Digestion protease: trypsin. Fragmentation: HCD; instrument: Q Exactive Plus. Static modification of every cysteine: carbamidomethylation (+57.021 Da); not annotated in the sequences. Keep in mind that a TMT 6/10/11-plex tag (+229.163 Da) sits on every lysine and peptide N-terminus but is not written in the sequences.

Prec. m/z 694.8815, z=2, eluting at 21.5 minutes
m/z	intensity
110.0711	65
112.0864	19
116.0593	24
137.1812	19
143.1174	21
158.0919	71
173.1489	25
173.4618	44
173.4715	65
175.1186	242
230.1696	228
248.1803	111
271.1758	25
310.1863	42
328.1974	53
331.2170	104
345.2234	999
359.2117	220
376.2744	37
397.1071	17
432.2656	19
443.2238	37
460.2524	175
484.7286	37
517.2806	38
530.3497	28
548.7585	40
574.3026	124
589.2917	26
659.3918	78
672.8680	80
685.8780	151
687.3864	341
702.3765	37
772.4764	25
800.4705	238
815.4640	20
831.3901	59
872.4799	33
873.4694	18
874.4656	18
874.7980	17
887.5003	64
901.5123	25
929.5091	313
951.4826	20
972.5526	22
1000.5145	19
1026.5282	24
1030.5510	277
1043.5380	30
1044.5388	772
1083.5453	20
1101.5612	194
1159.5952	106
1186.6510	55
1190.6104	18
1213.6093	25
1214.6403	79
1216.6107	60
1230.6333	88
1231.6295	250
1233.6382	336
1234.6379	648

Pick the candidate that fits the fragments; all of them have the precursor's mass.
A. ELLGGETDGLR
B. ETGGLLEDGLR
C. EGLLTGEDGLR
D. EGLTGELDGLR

B. Matched b and y ions stand at 9 for A, 16 for B, 11 for C and 11 for D.

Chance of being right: 99%
Assignments: 175.1186 y1 +R, 345.2234 y3 +GL, 589.2917 y5 +ED, 702.3765 y6 +L, 815.4640 y7 +L, 872.4799 y8 +G, 1030.5510 y10 +TG, 359.2117 b1 +E, 517.2806 b3 +TG, 574.3026 b4 +G, 687.3864 b5 +L, 800.4705 b6 +L, 929.5091 b7 +E, 1044.5388 b8 +D, 1101.5612 b9 +G, 1214.6403 b10 +L, 158.0919 y1-NH3, 271.1758 y2-NH3, 328.1974 y3-NH3, 443.2238 y4-NH3, 1026.5282 b8-H2O, 1083.5453 b9-H2O, 331.2170 a1, 432.2656 a2, 659.3918 a5, 772.4764 a6, 901.5123 a7, 1186.6510 a10, 685.8780 parent-H2O^2+, 112.0864 imm(R-NH3), 230.1696 tag ion